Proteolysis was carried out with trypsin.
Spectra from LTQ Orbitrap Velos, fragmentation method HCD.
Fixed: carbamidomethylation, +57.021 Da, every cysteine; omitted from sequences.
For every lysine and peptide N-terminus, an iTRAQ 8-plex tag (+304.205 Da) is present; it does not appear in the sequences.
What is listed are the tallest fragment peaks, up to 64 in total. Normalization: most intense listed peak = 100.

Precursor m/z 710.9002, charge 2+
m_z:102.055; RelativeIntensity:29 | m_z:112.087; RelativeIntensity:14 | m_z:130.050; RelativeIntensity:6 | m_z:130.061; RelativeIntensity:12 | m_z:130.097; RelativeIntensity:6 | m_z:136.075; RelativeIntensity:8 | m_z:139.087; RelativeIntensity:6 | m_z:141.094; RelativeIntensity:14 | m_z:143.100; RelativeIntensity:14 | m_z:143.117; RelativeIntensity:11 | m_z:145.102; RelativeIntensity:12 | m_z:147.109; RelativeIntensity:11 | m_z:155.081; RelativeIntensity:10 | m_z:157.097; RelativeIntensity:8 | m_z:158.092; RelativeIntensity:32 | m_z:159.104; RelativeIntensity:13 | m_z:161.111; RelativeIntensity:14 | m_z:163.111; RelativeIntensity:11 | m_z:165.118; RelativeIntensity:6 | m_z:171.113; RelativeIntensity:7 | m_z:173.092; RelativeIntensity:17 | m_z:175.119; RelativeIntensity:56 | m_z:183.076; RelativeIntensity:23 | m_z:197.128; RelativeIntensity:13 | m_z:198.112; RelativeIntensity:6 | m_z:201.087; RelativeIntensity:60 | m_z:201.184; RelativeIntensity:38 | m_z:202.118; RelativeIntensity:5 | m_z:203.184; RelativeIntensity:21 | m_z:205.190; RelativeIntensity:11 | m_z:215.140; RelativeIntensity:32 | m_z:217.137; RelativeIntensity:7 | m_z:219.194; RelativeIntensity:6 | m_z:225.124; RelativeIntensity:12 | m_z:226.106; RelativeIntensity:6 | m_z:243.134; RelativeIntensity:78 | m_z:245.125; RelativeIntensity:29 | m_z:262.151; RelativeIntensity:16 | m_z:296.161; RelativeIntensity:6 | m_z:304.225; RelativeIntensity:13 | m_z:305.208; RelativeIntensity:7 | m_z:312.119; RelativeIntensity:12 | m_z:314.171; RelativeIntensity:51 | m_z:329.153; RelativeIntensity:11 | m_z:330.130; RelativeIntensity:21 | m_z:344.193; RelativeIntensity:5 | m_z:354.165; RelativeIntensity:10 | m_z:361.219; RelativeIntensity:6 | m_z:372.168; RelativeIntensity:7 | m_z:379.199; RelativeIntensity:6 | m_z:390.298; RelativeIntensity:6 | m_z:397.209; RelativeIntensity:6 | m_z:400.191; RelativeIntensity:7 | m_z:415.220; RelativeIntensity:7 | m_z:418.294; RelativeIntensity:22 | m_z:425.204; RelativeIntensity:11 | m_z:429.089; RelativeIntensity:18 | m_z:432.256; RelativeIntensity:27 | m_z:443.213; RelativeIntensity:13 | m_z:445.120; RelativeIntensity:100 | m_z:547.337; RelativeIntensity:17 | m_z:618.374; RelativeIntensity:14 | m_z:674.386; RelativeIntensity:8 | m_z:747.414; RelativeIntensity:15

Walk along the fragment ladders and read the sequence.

Precursor (2+) at m/z 710.9002: neutral mass 1419.786 Da.

y series, C-terminal end first, starting from the mass of water plus a proton (19.018):
y1 175.119: +156.101 = R
y2 262.151: +87.032 = S
y3 361.219: +99.068 = V
y4 432.256: +71.037 = A
y6 674.386: +242.130 = a gap that fits E + L/I (order open)
Remaining mass between the last y ion and MH+: 746.41 = a stretch of undetermined residues

The b ladder begins at 1.007 (a proton) and is read from the N-terminus:
b1 418.294: +417.287 = L/I with the terminal +304.21
b2 547.337: +129.043 = E
b3 618.374: +71.037 = A
b4 747.414: +129.040 = E

Result: LEAE<gap 242.130>AVSR, incomplete where a mass is shown. Leu and Ile weigh the same, so both are written L.

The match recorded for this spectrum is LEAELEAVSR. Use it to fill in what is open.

The gap of 242.130 is LE, calculated 242.127.
Total: 1419.788 Da calculated, 1419.786 Da from the precursor.

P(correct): 0.99
Marked peaks:
102.055 immonium E
112.087 immonium R-NH3
158.092 y1-NH3
175.119 y1
245.125 y2-NH3
262.151 y2
296.161 int. AEL-H2O
305.208 cleaved tag
312.119 int. EAE-H2O
314.171 int. AEL
330.130 int. EAE
344.193 y3-NH3
361.219 y3
390.298 a1
418.294 b1
432.256 y4
443.213 int. EAEL
547.337 b2
618.374 b3
674.386 y6
747.414 b4